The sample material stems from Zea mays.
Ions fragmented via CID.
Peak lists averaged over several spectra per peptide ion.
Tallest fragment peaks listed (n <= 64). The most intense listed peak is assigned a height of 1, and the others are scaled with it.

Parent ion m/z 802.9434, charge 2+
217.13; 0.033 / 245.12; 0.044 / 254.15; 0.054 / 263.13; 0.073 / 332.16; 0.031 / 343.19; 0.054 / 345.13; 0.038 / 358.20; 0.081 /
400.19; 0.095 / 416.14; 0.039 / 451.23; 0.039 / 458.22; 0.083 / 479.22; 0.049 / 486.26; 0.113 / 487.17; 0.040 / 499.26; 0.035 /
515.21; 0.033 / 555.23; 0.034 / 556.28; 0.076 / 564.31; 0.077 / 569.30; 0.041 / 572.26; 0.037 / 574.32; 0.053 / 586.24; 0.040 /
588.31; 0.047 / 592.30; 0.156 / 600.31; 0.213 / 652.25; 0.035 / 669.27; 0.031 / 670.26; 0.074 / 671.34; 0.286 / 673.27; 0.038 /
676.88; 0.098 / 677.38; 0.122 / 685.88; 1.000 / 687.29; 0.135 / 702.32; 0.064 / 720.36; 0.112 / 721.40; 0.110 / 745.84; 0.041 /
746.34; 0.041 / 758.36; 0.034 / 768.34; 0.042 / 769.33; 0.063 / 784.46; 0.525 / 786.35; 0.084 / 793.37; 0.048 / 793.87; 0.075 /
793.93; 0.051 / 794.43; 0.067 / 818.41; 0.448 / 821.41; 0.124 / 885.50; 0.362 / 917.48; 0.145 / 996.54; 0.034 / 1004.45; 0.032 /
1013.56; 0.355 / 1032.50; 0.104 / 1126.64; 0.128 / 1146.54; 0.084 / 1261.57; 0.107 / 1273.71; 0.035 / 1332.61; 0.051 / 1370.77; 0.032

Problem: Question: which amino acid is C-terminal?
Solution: R, that is, arginine.

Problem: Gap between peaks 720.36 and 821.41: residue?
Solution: The spacing comes out at 101.05. That corresponds to threonine (T), residue mass 101.05.

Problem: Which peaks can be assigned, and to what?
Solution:
- 574.32: y5
- 784.46: y7 +PI
- 885.50: y8 +T
- 1013.56: y9 +Q
- 1126.64: y10 +L
- 1273.71: y11 +F
- 1370.77: y12 +P
- 685.88: y12(2+)
- 721.40: y13(2+) +A
- 332.16: b3 +YAP
- 479.22: b4 +F
- 592.30: b5 +L
- 720.36: b6 +Q
- 821.41: b7 +T
- 676.88: y12-H2O(2+)
- 677.38: y12-NH3(2+)
- 451.23: a4
- 564.31: a5
- 793.93: prec-H2O(2+)
- 217.13: internal PF-CO
- 245.12: internal PF
- 343.19: internal LQT
- 358.20: internal PFL
- 486.26: internal PFLQ
- 794.43: prec-H2O(2+) iso1

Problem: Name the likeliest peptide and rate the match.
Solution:
1) YAPFLQTPISAIQR - high

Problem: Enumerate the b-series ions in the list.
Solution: b3, b4, b5, b6 and b7.

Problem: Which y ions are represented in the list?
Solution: y5, y7, y8, y9, y10, y11, y12 and y13.

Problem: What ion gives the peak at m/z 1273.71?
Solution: The ion observed at m/z 1273.71 is y11. It represents the last 11 residues (FLQTPISAIQR), charge 1+.